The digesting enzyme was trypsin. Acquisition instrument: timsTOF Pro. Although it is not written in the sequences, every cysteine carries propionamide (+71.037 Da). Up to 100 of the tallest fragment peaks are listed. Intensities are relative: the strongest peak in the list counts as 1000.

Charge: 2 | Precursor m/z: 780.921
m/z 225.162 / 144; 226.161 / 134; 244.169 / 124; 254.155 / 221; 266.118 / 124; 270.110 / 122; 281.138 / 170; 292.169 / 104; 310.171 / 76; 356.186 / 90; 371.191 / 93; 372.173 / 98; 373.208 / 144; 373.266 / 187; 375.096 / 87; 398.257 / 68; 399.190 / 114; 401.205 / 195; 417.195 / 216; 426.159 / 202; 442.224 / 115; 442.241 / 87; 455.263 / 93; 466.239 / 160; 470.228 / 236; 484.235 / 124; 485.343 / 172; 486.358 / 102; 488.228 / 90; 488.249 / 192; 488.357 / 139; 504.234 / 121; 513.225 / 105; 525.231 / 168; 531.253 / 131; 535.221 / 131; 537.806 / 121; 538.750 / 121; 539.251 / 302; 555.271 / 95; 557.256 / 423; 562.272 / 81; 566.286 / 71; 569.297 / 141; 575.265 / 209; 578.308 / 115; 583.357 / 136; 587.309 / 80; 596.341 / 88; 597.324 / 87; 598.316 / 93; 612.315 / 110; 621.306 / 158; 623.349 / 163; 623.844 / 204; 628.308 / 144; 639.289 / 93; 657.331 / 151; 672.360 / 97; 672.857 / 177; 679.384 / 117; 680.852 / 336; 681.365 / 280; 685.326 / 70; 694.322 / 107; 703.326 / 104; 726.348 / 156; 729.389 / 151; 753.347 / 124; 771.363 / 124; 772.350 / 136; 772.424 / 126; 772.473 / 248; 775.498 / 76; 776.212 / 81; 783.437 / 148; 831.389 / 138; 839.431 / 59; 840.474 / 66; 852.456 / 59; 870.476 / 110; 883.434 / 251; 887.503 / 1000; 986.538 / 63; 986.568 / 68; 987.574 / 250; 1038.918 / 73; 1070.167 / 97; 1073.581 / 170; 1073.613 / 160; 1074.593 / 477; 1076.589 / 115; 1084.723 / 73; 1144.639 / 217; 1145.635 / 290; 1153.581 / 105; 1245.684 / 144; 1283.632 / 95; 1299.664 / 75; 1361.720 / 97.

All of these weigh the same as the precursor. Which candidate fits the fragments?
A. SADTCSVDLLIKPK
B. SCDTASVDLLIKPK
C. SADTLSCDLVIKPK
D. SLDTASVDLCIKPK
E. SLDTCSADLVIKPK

D
Number of matched b and y ions: 2 for A, 2 for B, 6 for C, 13 for D and 7 for E.

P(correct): 99%
Fragment matches: y2 = 244.169, y4 = 485.343, y6 = 772.473, y7 = 887.503, y8 = 986.568, y9 = 1073.613, y10 = 1144.639, y11 = 1245.684, y11²⁺ = 623.349, y12²⁺ = 680.852, b4 = 417.195, b5 = 488.228, b6 = 575.265, y7-NH3 = 870.476, y12-NH3²⁺ = 672.360, b4-H2O = 399.190, b5-H2O = 470.228, b6-H2O = 557.256, b8-H2O = 771.363, b12-H2O = 1299.664, internal-LDTA = 401.205, y10 iso1 = 1145.635